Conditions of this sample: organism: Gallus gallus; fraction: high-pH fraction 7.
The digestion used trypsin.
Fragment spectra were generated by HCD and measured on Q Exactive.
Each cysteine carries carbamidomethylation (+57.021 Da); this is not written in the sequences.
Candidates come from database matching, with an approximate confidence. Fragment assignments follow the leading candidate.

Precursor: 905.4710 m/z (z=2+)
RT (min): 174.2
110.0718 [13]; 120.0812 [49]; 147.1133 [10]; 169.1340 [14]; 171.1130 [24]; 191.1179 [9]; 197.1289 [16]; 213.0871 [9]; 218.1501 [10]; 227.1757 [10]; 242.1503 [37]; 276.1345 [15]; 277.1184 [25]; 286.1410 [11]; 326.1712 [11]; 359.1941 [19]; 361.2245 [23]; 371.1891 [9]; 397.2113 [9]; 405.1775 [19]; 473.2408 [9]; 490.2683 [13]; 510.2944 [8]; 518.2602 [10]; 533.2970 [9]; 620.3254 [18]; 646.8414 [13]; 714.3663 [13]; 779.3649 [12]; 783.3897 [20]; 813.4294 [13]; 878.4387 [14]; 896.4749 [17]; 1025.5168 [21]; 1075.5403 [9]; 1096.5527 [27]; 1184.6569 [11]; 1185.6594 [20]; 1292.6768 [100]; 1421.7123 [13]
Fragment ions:
147.1133 y1 +K
218.1501 y2 +A
533.2970 y5 +SLD
620.3254 y6 +S
783.3897 y7 +Y
896.4749 y8 +L
1025.5168 y9 +E
1096.5527 y10 +A
1292.6768 y12 +PV
646.8414 y12^2
1421.7123 y13 +E
171.1130 b2 +LG
242.1503 b3 +A
518.2602 b5 +FE
490.2683 a5
169.1340 int(PV-CO)
197.1289 int(PV)
276.1345 int(GAF)
277.1184 int(FE)
326.1712 int(EPV)
397.2113 int(EPVA)
405.1775 int(GAFE)
473.2408 int(FEPV)
510.2944 int(PVAEL)
120.0812 imm(F)
Possible peptides:
#1 LGAFEPVAELYSSLDAK: very strong
PTMs: none
Precursor mass error: +4.3 ppm
Protein: N-alpha-acetyltransferase 25, NatB auxiliary subunit (NAA25, A0A1D5P768)
Neutral mass: 1808.927 Da
Order not fixed by the main ion series: L1-G2, P6-V7, S13-D15